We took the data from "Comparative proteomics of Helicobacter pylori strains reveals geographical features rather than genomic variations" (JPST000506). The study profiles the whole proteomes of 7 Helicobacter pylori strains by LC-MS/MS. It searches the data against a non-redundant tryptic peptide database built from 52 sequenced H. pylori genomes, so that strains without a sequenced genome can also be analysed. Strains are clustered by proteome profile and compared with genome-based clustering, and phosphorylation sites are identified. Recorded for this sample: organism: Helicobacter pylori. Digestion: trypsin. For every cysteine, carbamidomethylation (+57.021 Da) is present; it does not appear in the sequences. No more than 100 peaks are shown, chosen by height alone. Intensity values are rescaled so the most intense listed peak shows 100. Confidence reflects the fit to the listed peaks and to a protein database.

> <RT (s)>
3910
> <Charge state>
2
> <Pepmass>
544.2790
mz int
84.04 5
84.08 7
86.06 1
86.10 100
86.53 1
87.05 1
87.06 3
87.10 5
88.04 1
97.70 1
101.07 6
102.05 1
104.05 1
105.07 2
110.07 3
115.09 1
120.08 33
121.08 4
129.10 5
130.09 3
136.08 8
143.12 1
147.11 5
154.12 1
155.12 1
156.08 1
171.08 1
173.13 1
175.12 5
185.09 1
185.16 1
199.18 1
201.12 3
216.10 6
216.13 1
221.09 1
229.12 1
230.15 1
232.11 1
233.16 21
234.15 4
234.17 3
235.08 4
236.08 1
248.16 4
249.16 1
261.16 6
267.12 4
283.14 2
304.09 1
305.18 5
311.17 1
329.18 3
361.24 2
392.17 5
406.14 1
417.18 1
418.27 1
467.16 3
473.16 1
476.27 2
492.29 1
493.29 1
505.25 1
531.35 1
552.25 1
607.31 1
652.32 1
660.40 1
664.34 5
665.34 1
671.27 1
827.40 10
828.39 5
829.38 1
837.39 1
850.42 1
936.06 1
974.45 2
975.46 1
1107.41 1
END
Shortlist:
#1 IFYGMDITK	confident, 99%
Precursor mass error: +1.4 ppm | Intensity explained: 72% | Backbone bonds with an ion: 7 of 8 | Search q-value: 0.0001 | Source protein: Glycerol-3-phosphate acyltransferase (plsY, O26039) | Observed mass: 1086.543 Da | Residues the ladder does not order: I1-F2
Assigned peaks: imm K-NH3 84.08, imm L/I 86.10, imm D 88.04, imm M 104.05, imm F 120.08, imm F isotope 121.08, y1-H2O 129.10, y1-NH3 130.09, imm Y 136.08, y1 147.11, int DI-CO 201.12, int YG 221.09, int DI 229.12, y2-H2O 230.15, a2 233.16, a2 isotope 234.17, y2 248.16, y2 isotope 249.16, b2 261.16, int GMD 304.09, y3 361.24, int GMDI 417.18, int YGMD 467.16, y4 476.27, y5 607.31, y6 664.34, y6 isotope 665.34, y7 827.40, y7 isotope 828.39